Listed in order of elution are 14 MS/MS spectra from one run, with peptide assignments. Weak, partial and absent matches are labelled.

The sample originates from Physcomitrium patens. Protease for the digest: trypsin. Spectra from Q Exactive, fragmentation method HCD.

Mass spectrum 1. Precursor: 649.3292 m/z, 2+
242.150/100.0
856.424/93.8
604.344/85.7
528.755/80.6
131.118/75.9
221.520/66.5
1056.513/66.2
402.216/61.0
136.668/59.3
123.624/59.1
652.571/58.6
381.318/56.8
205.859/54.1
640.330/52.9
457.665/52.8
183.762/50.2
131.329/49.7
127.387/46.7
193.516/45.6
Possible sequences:
1. LQEAHDAGTTVR (75%)
Annotated peaks: 242.150 is b2, 528.755 is y10^2, 604.344 is y6, 640.330 is precursor-H2O^2, 856.424 is y8, 1056.513 is y10

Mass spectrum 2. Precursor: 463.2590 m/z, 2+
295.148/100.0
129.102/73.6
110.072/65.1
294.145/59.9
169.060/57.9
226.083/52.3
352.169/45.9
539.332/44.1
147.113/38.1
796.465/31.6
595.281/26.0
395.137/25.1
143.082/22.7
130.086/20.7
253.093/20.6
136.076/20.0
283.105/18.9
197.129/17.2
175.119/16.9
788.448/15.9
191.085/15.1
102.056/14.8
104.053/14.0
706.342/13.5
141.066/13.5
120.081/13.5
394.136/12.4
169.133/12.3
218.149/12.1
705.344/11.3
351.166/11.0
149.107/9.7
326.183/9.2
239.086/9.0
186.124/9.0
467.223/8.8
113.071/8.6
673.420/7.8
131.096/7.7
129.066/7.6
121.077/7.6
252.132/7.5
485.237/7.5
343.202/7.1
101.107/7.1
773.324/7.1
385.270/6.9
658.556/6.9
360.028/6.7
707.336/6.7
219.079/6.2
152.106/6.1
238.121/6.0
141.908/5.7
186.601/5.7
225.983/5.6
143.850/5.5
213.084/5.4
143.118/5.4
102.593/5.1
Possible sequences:
1. HDITGALAK (90%)
Modified residues: none; From protein: Uncharacterized protein (LOC112282903, A0A2K1L9A1)
Annotated peaks: 101.107 is K immonium, 110.072 is H immonium, 129.102 is y1-H2O, 130.086 is y1-NH3, 147.113 is y1, 218.149 is y2, 253.093 is b2, 467.223 is b4, 595.281 is b6, 673.420 is y7, 788.448 is y8

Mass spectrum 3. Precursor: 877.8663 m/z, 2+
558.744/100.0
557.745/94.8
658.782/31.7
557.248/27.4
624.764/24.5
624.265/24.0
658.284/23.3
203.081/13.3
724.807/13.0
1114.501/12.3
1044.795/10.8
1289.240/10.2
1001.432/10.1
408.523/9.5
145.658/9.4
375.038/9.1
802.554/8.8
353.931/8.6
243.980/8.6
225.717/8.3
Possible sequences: none found

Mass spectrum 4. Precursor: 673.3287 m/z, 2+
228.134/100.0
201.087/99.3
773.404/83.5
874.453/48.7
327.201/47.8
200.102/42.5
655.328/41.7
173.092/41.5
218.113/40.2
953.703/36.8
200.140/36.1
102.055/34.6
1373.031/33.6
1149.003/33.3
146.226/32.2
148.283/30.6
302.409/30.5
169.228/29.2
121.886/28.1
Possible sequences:
1. AEEAATPAEEVTK (85%)
Modified residues: none; From protein: Uncharacterized protein (LOC112274277, A0A2K1IR35)
Annotated peaks: 102.055 is E immonium, 173.092 is a2, 201.087 is b2, 773.404 is y7, 874.453 is y8

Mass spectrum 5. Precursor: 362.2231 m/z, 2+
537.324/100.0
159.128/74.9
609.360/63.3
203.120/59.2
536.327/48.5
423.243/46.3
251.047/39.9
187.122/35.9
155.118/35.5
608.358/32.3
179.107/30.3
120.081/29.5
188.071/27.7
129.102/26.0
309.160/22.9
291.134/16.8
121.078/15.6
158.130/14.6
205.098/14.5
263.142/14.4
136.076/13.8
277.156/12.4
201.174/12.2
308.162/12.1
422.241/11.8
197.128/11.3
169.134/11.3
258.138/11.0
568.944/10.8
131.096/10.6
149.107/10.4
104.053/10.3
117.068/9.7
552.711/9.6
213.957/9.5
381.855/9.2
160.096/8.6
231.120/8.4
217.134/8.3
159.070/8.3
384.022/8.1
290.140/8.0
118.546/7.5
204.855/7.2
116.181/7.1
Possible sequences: unassigned

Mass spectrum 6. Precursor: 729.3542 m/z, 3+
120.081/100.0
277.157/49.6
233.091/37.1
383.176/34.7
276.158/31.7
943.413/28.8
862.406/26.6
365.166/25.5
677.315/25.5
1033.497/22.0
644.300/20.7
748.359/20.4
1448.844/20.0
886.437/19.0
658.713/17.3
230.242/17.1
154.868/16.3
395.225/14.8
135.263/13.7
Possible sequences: no reliable match

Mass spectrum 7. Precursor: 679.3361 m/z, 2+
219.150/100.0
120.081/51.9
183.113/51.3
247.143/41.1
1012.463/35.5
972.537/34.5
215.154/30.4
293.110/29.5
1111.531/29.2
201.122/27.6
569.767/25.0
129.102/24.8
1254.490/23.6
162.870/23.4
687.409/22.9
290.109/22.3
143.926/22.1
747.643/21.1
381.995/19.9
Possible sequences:
1. VFVEYSDTAGAAK (60%)
Annotated peaks: 120.081 is F immonium, 129.102 is y1-H2O, 201.122 is y2-NH3, 219.150 is a2, 247.143 is b2, 1012.463 is b9, 1111.531 is y11

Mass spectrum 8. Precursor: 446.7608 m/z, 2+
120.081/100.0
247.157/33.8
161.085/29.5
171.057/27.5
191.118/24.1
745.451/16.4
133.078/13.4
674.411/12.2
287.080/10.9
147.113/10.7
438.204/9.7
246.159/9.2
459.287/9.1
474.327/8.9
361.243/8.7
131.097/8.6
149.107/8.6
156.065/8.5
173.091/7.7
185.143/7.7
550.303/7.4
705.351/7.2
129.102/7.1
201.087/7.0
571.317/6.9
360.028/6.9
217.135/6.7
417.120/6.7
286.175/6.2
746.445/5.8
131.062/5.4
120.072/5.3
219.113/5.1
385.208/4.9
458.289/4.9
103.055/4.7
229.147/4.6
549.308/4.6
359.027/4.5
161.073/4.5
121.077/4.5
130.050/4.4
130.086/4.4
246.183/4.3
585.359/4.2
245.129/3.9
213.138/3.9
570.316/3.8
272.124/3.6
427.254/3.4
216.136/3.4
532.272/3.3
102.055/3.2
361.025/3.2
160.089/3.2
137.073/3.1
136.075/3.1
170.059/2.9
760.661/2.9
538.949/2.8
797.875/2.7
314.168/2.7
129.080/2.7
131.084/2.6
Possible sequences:
1. EAFALLTK (35%)
Annotated peaks: 102.055 is a1, 120.081 is F immonium, 129.102 is y1-H2O, 130.086 is y1-NH3, 147.113 is y1, 173.091 is a2, 201.087 is b2, 361.243 is y3, 474.327 is y4, 532.272 is b5, 674.411 is y6-H2O, 745.451 is y7-H2O, 746.445 is y7-NH3

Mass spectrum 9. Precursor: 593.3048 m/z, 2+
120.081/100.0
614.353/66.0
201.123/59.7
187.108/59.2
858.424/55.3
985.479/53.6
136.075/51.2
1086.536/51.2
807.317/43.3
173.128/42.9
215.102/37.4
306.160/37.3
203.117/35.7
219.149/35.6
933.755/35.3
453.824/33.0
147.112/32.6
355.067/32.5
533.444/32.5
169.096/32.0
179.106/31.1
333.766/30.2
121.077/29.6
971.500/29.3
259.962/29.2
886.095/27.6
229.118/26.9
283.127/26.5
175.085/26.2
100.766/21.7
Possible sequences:
1. VDLDEPELQK (95%)
Modified residues: none; From protein: Thioredoxin domain-containing protein (LOC112295684, A0A2K1IWU0)
Annotated peaks: 147.112 is y1, 187.108 is a2, 215.102 is b2, 614.353 is y5, 858.424 is y7, 971.500 is y8, 1086.536 is y9

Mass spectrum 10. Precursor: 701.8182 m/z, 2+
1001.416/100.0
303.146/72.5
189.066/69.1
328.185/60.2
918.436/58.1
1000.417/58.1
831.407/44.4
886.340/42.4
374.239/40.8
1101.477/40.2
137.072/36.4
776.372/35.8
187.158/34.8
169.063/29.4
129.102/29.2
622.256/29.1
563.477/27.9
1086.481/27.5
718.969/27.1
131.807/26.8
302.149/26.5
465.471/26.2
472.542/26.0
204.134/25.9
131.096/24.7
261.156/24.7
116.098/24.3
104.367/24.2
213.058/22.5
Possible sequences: unidentified

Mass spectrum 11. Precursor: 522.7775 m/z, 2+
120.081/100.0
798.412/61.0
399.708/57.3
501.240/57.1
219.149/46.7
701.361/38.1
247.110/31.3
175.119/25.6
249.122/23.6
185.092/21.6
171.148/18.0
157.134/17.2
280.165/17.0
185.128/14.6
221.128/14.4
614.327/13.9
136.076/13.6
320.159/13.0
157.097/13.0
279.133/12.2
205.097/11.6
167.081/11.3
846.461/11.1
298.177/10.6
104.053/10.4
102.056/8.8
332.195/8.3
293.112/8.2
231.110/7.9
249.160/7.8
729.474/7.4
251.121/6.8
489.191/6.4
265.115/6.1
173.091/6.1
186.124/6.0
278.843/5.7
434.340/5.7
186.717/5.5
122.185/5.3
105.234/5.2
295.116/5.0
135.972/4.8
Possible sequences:
1. FVPSLPNDR (90%)
Modified residues: none; From protein: Uncharacterized protein (LOC112279795, A0A7I4DEK9)
Annotated peaks: 120.081 is F immonium, 157.097 is int(PS-CO), 167.081 is int(PS-H2O), 175.119 is y1, 185.092 is int(PS), 219.149 is a2, 251.121 is y4^2, 280.165 is int(PSL-H2O), 298.177 is int(PSL), 399.708 is y7^2, 501.240 is y4, 614.327 is y5, 701.361 is y6, 798.412 is y7

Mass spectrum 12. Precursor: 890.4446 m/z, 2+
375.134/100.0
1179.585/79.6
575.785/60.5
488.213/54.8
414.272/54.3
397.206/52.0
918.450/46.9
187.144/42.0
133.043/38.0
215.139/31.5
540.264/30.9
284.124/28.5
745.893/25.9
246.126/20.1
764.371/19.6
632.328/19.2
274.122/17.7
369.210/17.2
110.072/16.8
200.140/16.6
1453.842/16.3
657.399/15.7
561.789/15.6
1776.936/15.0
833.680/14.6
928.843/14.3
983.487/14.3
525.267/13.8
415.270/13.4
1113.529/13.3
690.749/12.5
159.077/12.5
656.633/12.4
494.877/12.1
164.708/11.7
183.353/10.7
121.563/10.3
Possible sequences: none found

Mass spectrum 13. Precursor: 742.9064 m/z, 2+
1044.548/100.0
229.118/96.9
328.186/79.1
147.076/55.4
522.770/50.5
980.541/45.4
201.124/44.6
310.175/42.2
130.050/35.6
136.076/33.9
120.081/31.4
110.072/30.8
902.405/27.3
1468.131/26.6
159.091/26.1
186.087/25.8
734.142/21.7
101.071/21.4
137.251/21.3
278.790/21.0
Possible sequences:
1. EVVIPPELM[+15.9949]VGTGK (60%)
Annotated peaks: 201.124 is a2, 229.118 is b2, 310.175 is b3-H2O, 328.186 is b3, 522.770 is y10^2, 980.541 is y10-CH4SO, 1044.548 is y10

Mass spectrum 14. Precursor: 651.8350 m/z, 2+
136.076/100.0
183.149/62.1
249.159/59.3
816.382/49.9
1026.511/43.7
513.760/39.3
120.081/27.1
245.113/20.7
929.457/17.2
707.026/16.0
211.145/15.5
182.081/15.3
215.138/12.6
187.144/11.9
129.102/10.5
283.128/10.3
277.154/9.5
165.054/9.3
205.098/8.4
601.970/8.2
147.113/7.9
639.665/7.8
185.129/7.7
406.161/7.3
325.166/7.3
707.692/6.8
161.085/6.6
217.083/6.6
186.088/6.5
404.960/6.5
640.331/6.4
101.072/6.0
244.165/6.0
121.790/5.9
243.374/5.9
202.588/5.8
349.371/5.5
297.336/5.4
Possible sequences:
1. YLPIFEETYK (80%)
Annotated peaks: 120.081 is F immonium, 129.102 is y1-H2O, 136.076 is Y immonium, 147.113 is y1, 183.149 is int(LP-CO), 211.145 is int(LP), 249.159 is a2, 277.154 is b2, 406.161 is int(FEE), 513.760 is y8^2, 816.382 is y6, 929.457 is y7, 1026.511 is y8